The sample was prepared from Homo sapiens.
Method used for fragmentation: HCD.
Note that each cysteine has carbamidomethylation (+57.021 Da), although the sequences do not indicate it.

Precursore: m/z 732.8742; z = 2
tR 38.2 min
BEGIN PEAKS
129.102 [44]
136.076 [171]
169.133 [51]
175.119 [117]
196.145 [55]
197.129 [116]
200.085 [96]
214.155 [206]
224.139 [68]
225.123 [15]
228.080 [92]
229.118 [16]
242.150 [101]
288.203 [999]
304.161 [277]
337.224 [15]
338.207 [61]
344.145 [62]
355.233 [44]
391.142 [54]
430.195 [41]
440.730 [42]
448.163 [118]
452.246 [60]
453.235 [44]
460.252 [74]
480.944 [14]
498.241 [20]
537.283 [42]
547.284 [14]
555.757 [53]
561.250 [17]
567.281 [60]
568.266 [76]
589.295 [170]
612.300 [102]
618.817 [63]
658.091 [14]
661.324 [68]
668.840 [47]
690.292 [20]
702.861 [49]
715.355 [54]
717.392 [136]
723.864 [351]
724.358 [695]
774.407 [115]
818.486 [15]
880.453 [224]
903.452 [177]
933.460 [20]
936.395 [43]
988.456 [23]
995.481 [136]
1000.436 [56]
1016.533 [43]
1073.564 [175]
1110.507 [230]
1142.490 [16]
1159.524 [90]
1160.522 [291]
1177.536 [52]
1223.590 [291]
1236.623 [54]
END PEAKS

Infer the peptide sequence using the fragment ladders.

At charge 2+, a precursor m/z of 732.8742 gives a neutral mass of 1463.734 Da.

y series | from C-terminus | start H2O + H+ (19.018):
y1 175.119: +156.101 = R
y2 288.203: +113.084 = L/I
y4 460.252: +172.049 = a mass that would fit D + G
y5 589.295: +129.043 = E
y6 717.392: +128.097 = K
y7 880.453: +163.061 = Y
y8 995.481: +115.028 = D
y9 1110.507: +115.026 = D
y10 1223.590: +113.083 = L/I
Beyond the last y ion, up to the whole peptide (MH+): 241.15 = a mass that would fit L/I + Q

b series, read from the N-terminus, beginning at a proton (1.007):
b2 242.150: +241.143 = a mass that would fit L/I + Q
b3 355.233: +113.083 = L/I
b 1177.536: +822.303 = an open gap
From the last b ion up to MH+ less water: 269.19 = a mass that would fit L/I + R

What the steps support is [gap 241.143]LDDYKE[gap 172.049]LR; they leave the rest open. L = Leu or Ile.

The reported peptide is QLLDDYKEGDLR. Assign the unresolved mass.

241.143 Da is QL, whose residues add up to 241.143.
172.049 Da is GD, whose residues add up to 172.048.
Calculated mass 1463.726 Da; observed 1463.734 Da.

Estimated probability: 0.90
Ion assignments: Imm-Y at 136.076, y1 at 175.119, a2 at 214.155, b2-H2O at 224.139, b2-NH3 at 225.123, LD internal at 229.118, b2 at 242.150, y2 at 288.203, b3-H2O at 337.224, b3-NH3 at 338.207, LDD internal at 344.145, b3 at 355.233, KEGD internal at 430.195, y7²⁺ at 440.730, b4-H2O at 452.246, b4-NH3 at 453.235, y4 at 460.252, y8²⁺ at 498.241, y9²⁺ at 555.757, b5-H2O at 567.281, b5-NH3 at 568.266, y5 at 589.295, y10²⁺ at 612.300, y11²⁺ at 668.840, y6 at 717.392, p-H2O²⁺ at 723.864, p-NH3²⁺ at 724.358, y7 at 880.453, b8-NH3 at 988.456, y8 at 995.481, y9 at 1110.507, b10-H2O at 1159.524, b10-NH3 at 1160.522, b10 at 1177.536, y10 at 1223.590